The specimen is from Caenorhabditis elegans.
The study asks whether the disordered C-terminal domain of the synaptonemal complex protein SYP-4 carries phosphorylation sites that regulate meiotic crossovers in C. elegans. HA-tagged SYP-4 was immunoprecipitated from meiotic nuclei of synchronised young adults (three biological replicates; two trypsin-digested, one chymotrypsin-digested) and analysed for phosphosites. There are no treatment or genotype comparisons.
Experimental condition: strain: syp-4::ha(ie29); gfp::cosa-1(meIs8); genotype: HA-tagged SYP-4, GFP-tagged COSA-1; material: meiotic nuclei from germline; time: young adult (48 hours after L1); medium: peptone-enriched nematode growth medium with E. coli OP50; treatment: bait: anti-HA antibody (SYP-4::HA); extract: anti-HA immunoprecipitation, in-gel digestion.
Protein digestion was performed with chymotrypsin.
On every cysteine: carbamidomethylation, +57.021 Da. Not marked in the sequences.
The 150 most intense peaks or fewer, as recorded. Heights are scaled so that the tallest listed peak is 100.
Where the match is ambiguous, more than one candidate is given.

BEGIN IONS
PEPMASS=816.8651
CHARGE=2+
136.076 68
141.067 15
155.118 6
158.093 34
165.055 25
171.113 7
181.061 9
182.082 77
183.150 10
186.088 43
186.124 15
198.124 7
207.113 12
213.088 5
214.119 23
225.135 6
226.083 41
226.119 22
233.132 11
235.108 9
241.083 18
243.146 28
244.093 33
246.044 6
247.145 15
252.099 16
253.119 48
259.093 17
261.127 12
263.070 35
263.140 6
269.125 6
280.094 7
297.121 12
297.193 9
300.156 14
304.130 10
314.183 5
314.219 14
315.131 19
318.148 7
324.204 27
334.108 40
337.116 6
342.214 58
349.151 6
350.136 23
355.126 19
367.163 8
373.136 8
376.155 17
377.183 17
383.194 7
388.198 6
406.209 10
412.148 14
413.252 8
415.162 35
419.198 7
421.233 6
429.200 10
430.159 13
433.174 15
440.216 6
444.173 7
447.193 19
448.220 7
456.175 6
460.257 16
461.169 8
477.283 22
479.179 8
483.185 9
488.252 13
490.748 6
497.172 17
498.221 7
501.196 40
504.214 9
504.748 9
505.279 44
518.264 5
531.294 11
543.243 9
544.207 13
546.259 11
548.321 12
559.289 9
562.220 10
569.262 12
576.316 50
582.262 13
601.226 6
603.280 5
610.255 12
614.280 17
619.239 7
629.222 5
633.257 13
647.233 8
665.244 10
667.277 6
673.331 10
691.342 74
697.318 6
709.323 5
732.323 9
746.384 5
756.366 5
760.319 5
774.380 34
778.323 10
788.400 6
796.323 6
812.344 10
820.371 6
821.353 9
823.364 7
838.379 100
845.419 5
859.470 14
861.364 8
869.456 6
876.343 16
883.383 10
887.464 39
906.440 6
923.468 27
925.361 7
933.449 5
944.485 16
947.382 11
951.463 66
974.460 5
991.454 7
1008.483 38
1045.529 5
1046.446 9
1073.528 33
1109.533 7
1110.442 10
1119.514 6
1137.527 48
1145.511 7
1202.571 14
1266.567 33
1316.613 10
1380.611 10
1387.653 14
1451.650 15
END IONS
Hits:
1. KNVYADM(ox)LGEENAY (near certain)
PTMs: oxidation on M7
Monoisotopic mass: 1631.7137 Da
Precursor error: +1.2 ppm
Share of listed intensity explained: 72%
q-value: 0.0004
Residues the ladder does not order: K1-N2
Assigned peaks:
182.082,y1
253.119,y2
367.163,y3
243.146,b2
342.214,b3
505.279,b4
576.316,b5
691.342,b6
838.379,b7
951.463,b8
1008.483,b9
504.748,b9(2+)
1137.527,b10
569.262,b10(2+)
1266.567,b11
1380.611,b12
1451.650,b13
235.108,y2-18
349.151,y3-18
350.136,y3-17
479.179,y4-17
665.244,y6-17
778.323,y7-17
925.361,y8-17
1110.442,y10-18
225.135,b2-18
226.119,b2-17
324.204,b3-18
488.252,b4-17
559.289,b5-17
673.331,b6-18
774.380,b7-64
820.371,b7-18
821.353,b7-17
887.464,b8-64
933.449,b8-18
944.485,b9-64
991.454,b9-17
1073.528,b10-64
1119.514,b10-18
1202.571,b11-64
1316.613,b12-64
1387.653,b13-64
314.219,a3
477.283,a4
548.321,a5
923.468,a8
1109.533,a10
158.093,internal-NA-28
171.113,internal-LG
186.088,internal-NA
186.124,internal-NV-28
214.119,internal-NV
226.083,internal-EN-18
233.132,internal-M(ox)L-28
241.083,internal-EE-18
244.093,internal-EN
259.093,internal-EE
261.127,internal-M(ox)L
263.070,internal-DM(ox)
263.140,internal-VY
297.121,internal-ENA-18
300.156,internal-LGE
315.131,internal-ENA
318.148,internal-M(ox)LG
334.108,internal-ADM(ox)
355.126,internal-EEN-18
373.136,internal-EEN
376.155,internal-DM(ox)L
377.183,internal-NVY
429.200,internal-LGEE
430.159,internal-GEEN
433.174,internal-DM(ox)LG
444.173,internal-EENA
447.193,internal-ADM(ox)L
448.220,internal-NVYA
497.172,internal-YADM(ox)
136.076,Y immonium